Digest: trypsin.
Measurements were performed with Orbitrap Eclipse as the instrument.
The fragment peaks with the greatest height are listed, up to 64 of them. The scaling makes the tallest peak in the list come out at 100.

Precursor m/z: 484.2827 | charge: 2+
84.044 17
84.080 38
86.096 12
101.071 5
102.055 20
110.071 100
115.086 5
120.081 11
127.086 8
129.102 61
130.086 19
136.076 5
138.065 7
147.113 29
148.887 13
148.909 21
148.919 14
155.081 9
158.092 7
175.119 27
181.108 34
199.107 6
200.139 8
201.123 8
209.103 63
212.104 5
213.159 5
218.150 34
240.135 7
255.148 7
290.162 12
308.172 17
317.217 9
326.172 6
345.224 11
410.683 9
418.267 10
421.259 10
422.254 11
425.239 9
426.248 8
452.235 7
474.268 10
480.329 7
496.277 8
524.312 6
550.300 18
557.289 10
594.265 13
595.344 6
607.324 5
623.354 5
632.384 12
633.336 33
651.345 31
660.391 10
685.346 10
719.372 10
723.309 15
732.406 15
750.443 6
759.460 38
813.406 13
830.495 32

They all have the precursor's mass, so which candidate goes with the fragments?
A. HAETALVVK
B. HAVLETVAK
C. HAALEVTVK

B
Matched ions (b and y): 4 for A, 13 for B and 4 for C.

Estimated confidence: 99%
Ions assigned:
ion	m/z
Imm-E-H2O	84.044
Imm-K-NH3	84.080
Imm-L/I	86.096
Imm-E	102.055
Imm-H	110.071
y1-H2O	129.102
y1-NH3	130.086
y1	147.113
a2	181.108
y2-H2O	200.139
y2-NH3	201.123
b2	209.103
internal VL	213.159
y2	218.150
b3-H2O	290.162
b3	308.172
y3	317.217
b6++	326.172
y4	418.267
b4	421.259
b5	550.300
a6	623.354
b6-H2O	633.336
b6	651.345
y6	660.391
b7-H2O	732.406
y7	759.460
y8	830.495